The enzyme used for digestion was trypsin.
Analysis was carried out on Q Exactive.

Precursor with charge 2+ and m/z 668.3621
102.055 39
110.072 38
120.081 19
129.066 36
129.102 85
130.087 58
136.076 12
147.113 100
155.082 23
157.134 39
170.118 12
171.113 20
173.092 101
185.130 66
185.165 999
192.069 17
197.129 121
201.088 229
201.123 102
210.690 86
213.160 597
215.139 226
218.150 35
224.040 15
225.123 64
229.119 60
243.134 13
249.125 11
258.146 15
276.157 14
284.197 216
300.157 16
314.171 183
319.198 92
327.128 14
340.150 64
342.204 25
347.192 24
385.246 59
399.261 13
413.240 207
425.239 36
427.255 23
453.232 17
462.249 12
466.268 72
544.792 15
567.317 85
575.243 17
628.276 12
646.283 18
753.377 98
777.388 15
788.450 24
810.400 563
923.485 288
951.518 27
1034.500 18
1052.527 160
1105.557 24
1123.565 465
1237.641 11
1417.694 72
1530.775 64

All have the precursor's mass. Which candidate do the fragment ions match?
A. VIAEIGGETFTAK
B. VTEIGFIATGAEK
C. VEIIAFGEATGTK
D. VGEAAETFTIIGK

A

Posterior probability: 99%
Labelled peaks: 102.055 -> immonium E | 120.081 -> immonium F | 129.102 -> y1-H2O | 130.087 -> y1-NH3 | 147.113 -> y1 | 155.082 -> internal-TA-H2O | 157.134 -> internal-IA-CO | 171.113 -> internal-IG | 173.092 -> internal-TA | 185.130 -> internal-IA | 185.165 -> a2 | 201.088 -> internal-AE | 201.123 -> y2-NH3 | 213.160 -> b2 | 215.139 -> internal-EI-CO | 218.150 -> y2 | 225.123 -> internal-EI-H2O | 243.134 -> internal-EI | 249.125 -> internal-TF | 284.197 -> b3 | 300.157 -> internal-EIG | 314.171 -> internal-IAE | 319.198 -> y3 | 385.246 -> a4 | 413.240 -> b4 | 427.255 -> internal-IAEI | 462.249 -> y9++ | 466.268 -> y4 | 567.317 -> y5 | 753.377 -> y7 | 810.400 -> y8 | 923.485 -> y9 | 1052.527 -> y10 | 1105.557 -> y11-H2O | 1123.565 -> y11